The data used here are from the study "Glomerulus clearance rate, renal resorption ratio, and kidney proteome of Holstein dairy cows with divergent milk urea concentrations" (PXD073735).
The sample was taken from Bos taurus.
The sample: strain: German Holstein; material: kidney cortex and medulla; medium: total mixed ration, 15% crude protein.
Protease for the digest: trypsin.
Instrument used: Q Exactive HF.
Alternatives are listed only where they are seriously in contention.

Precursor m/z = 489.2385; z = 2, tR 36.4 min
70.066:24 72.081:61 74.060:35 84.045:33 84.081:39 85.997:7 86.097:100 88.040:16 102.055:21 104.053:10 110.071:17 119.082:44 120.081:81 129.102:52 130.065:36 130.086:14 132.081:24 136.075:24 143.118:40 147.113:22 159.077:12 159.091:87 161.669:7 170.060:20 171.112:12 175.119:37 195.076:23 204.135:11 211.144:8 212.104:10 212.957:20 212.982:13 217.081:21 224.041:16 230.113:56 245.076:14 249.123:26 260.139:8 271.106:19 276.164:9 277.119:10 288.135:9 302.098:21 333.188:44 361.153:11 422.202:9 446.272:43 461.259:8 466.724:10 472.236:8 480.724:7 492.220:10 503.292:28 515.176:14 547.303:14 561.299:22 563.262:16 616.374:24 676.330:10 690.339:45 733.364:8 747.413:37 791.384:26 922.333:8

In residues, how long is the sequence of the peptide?
Residues: 8.

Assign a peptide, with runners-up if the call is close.
WTEDLGTR, probability 0.99

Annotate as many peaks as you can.
mz,ion
74.060,T immonium
84.045,E-H2O immonium
86.097,L/I immonium
88.040,D immonium
102.055,E immonium
159.091,W immonium
175.119,y1
260.139,a2
276.164,y2
288.135,b2
333.188,y3
446.272,y4
480.724,precursor-NH3^2
561.299,y5
690.339,y6
791.384,y7

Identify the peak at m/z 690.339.
m/z 690.339 is labelled y6, which refers to the last 6 residues (EDLGTR), charge 1+.

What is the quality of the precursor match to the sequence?
With a calculated m/z of 489.2380, the error comes to +1.1 ppm.